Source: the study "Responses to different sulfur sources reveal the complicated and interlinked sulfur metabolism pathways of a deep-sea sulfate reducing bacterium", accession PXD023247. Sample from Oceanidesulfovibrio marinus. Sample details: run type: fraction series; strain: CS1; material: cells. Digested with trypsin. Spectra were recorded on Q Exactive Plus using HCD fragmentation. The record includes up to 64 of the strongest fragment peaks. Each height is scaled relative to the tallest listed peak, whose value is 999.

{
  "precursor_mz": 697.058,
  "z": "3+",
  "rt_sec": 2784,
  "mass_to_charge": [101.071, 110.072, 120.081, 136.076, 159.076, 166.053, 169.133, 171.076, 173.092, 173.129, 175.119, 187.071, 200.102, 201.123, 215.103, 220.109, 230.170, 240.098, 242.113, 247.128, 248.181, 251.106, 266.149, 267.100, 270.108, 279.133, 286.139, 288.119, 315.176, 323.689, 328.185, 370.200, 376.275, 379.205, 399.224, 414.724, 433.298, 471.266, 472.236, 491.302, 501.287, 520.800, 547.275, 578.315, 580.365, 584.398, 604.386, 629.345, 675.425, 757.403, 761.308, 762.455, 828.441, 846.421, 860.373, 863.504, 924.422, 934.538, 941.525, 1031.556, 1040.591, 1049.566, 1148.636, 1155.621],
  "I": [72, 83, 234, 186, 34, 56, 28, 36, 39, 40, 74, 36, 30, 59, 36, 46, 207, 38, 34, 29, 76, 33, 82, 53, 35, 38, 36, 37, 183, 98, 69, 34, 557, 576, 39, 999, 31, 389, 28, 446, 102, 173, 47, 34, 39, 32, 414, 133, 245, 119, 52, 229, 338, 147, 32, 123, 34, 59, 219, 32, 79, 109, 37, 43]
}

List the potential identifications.
(tmt)-EAAQQALVDATSALDK(tmt)
Assignment confidence: confident, 99%

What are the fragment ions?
{"y1": 376.275, "y2": 491.302, "y3": 604.386, "y4": 675.425, "y5": 762.455, "y6": 863.504, "y7": 934.538, "y8": 1049.566, "y9": 1148.636, "b3": 501.287, "b4": 629.345, "b5": 757.403, "b6": 828.441, "b7": 941.525, "b8": 1040.591, "b9": 1155.621, "y8-H2O": 1031.556, "internal-SA": 159.076, "internal-AT": 173.092, "internal-DA": 187.071, "internal-AQ": 200.102, "internal-VD": 215.103, "internal-DAT-H2O": 270.108, "internal-VDA": 286.139, "internal-DAT": 288.119, "internal-LVD": 328.185, "internal-ALVD": 399.224, "imm. Q": 101.071, "intact tag": 230.170}